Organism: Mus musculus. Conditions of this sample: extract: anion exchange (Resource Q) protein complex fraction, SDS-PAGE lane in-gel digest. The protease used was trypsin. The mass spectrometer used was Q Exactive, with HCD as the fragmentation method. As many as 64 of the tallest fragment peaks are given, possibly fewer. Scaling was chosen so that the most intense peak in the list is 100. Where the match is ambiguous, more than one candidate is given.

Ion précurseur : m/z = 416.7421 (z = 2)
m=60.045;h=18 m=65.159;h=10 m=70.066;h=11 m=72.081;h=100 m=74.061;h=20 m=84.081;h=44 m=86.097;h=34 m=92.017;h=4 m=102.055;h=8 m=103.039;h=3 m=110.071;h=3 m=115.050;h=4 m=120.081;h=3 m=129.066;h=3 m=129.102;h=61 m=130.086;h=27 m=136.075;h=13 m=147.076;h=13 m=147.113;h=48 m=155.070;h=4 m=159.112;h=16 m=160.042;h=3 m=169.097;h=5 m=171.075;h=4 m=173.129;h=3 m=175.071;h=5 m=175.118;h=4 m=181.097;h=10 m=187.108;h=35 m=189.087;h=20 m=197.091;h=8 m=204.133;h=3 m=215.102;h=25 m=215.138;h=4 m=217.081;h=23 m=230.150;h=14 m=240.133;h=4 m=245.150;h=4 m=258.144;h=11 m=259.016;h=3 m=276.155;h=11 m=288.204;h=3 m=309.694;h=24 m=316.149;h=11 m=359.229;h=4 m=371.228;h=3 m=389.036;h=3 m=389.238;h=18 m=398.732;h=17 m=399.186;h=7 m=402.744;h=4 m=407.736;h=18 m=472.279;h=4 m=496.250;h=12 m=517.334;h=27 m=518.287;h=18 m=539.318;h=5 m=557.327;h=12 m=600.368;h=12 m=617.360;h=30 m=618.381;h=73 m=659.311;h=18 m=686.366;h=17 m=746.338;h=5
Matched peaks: y1 = 147.11; y2 = 276.16; y3 = 389.24; y4 = 517.33; y5 = 618.38; y5²⁺ = 309.69; y6²⁺ = 359.23; b2 = 215.10; b3 = 316.15; b5 = 557.33; b6 = 686.37; y1-H2O = 129.10; y1-NH3 = 130.09; y2-H2O = 258.14; y3-H2O = 371.23; y5-H2O = 600.37; b2-H2O = 197.09; b5-H2O = 539.32; a2 = 187.11; p-H2O²⁺ = 407.74; int. TK = 230.15; int. TKLE = 472.28; immonium S = 60.05; immonium V = 72.08; immonium T = 74.06; immonium K-NH3 = 84.08; immonium L/I = 86.10; immonium E = 102.06
What it could be:
1. [Formyl]-SVTKLEK [50%]
2. S[Formyl]VTKLEK [40%]
Too few site-determining ions to place the modification firmly.
Taxon: Mus musculus
Observed mass: 831.470 Da